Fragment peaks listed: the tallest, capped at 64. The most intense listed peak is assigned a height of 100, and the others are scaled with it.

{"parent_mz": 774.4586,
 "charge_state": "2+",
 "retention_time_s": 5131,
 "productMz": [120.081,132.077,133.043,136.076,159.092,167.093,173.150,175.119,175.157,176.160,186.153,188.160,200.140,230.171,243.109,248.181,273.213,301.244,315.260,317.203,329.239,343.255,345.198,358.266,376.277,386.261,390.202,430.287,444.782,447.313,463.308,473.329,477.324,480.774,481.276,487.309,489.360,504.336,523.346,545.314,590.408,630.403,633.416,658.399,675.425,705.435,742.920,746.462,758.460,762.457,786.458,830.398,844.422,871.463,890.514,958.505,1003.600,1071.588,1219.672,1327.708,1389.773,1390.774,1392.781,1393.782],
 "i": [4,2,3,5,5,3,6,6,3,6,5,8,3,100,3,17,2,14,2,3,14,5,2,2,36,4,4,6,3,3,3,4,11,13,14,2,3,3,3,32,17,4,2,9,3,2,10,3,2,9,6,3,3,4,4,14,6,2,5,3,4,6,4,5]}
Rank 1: (+229.16)-VTDLQGDLTK(+229.16)
Conf.: 0.99
PTMs: a TMT 6/10/11-plex tag on the N-terminus and a TMT 6/10/11-plex tag on K10; Chemical formula: C62[13C]8H120N14[15N]2O22; Theoretical neutral mass: 1546.8972 Da; Precursor mass error: +3.5 ppm; Source protein: WD repeat-containing protein 47 (Wdr47, Q8CGF6); Protein's organism: Mus musculus; Residues whose order the peaks leave open: none
Annotation:
376.277: y1
477.324: y2
590.408: y3
705.435: y4
762.457: y5
890.514: y6
1003.600: y7
1219.672: y9
329.239: b1
430.287: b2
545.314: b3
658.399: b4
786.458: b5
958.505: b7
1071.588: b8
358.266: y1-H2O
301.244: a1
630.403: a4
758.460: a5
230.171: whole tag

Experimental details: Sampled organism(s): Mus musculus. The sample: material: spinal cord, Triton X-100 insoluble fraction; extract: 0.5% Triton X-100 insoluble fraction. Proteolysis was carried out with trypsin. MS/MS acquired on Orbitrap Fusion Lumos.